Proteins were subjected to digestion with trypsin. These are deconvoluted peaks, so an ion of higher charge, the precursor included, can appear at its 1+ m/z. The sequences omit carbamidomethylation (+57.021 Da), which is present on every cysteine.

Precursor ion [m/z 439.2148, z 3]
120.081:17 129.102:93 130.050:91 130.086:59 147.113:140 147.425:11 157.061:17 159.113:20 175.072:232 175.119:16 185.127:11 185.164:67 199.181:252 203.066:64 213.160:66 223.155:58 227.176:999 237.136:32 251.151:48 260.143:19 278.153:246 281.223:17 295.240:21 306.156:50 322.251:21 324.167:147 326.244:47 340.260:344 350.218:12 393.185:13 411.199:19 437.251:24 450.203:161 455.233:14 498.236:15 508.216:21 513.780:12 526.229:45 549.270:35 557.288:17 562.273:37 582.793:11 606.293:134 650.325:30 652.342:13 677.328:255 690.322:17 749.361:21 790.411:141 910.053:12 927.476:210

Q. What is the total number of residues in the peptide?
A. Number of residues: 13.

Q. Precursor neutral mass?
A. By the relation M = (m/z − 1.00728) × 3, M is 1314.623 Da.

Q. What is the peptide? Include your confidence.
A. DSSVHIAGVGDMK (confidence 0.99)

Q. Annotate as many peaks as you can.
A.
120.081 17 ?
129.102 93 y1-18
130.050 91 ?
130.086 59 y1-17
147.113 140 y1
147.425 11 ?
157.061 17 ?
159.113 20 ?
175.072 232 a2
175.119 16 ?
185.127 11 internal-IA
185.164 67 ?
199.181 252 ?
203.066 64 b2
213.160 66 ?
223.155 58 internal-HI-28
227.176 999 ?
237.136 32 internal-VH
251.151 48 internal-HI
260.143 19 y2-18
278.153 246 y2
281.223 17 ?
295.240 21 ?
306.156 50 internal-SVH-18
322.251 21 ?
324.167 147 internal-SVH
326.244 47 ?
340.260 344 ?
350.218 12 internal-VHI
393.185 13 y3
411.199 19 internal-SSVH
437.251 24 internal-SVHI
450.203 161 y4
455.233 14 y9-18^2+
498.236 15 ?
508.216 21 b5-18
513.780 12 y10^2+
526.229 45 b5
549.270 35 y5
557.288 17 y11^2+
562.273 37 ?
582.793 11 ?
606.293 134 y6
650.325 30 ?
652.342 13 ?
677.328 255 y7
690.322 17 ?
749.361 21 b8-18
790.411 141 y8
910.053 12 ?
927.476 210 y9

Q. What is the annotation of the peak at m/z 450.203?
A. The peak at m/z 450.203 comes from y4, that is, the last 4 residues (GDMK), charge 1+.

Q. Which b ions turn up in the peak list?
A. b2 and b5.